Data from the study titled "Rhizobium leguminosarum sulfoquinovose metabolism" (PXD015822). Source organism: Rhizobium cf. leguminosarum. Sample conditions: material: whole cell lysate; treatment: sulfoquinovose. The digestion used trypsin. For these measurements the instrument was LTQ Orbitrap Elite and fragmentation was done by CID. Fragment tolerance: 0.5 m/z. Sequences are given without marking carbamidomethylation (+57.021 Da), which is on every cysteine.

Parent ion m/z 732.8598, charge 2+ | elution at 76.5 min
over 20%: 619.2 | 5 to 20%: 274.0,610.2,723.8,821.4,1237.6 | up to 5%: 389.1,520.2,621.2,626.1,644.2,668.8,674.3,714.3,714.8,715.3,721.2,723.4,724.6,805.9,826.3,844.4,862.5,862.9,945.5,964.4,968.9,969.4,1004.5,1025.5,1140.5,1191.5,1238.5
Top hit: AGVPDGFSITMDVR
Posterior probability: 0.99
Other contenders: n/a
PTMs: none | Molecular formula: C63H101N17O21S | Calculated monoisotopic mass: 1463.7079 Da | Mass error: -1.9 ppm | Matched intensity: 78% | Bond coverage: 8 of 13 | Measured neutral mass: 1463.705 Da | Order not fixed by the main ion series: A1-G2, P4-D5, G6-F7, S8-I9, V13-R14
What each peak is:
| m/z | ion |
|---|---|
| 274.0 | y_2 |
| 389.1 | y_3 |
| 520.2 | y_4 |
| 619.2 | y_11++ |
| 621.2 | y_5 |
| 644.2 | b_7 |
| 668.8 | y_12++ |
| 723.8 | precursor-H2O++ |
| 821.4 | y_7 |
| 844.4 | b_9 |
| 1025.5 | y_9 |
| 1191.5 | b_12 |
| 1237.6 | y_11 |
| 1238.5 | y_11 iso1 |